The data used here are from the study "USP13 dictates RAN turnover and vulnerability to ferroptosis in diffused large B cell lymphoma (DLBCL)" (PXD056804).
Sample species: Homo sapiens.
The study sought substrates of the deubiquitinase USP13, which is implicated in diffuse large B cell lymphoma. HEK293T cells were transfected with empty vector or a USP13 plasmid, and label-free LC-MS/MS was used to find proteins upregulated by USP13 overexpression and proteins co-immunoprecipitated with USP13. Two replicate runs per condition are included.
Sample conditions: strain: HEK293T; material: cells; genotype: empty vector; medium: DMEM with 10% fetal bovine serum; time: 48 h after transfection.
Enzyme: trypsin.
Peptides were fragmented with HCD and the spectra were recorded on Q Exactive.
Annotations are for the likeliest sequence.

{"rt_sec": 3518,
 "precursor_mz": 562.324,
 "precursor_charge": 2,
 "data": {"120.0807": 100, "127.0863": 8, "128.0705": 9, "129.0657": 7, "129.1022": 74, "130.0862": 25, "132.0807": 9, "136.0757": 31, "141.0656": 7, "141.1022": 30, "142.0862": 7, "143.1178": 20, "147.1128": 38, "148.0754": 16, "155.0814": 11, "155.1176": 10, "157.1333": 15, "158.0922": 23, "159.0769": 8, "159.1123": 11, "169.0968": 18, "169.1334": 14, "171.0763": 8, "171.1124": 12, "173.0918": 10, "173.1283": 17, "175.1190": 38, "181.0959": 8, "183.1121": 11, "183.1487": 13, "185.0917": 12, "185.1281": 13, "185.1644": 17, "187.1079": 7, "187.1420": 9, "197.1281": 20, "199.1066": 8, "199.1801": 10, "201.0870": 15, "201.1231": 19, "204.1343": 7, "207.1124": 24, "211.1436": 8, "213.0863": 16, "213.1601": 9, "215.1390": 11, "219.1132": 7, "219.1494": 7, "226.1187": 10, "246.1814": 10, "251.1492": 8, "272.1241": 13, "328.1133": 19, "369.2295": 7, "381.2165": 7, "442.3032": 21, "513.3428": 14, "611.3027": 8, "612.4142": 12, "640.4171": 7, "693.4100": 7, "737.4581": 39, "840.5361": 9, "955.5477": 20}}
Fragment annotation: 147.1128 -> y(1) +K, 246.1814 -> y(2) +V, 442.3032 -> y(4) +PV, 513.3428 -> y(5) +A, 612.4142 -> y(6) +V, 840.5361 -> y(8) +DL, 955.5477 -> y(9) +D, 169.0968 -> b(2) +AP, 611.3027 -> b(6), 129.1022 -> y(1)-H2O, 130.0862 -> y(1)-NH3, 141.1022 -> a(2)
Possible identities:
1) APDDLVAPVVK (prob. 99%)
Elemental formula: C51H86N12O16
Calculated mass: 1122.6285 Da
Explained intensity: 27%
Bonds covered: 7 of 10
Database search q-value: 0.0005
Organism: Homo sapiens
Residues whose order the peaks leave open: A1-P2, D4-L5, P8-V9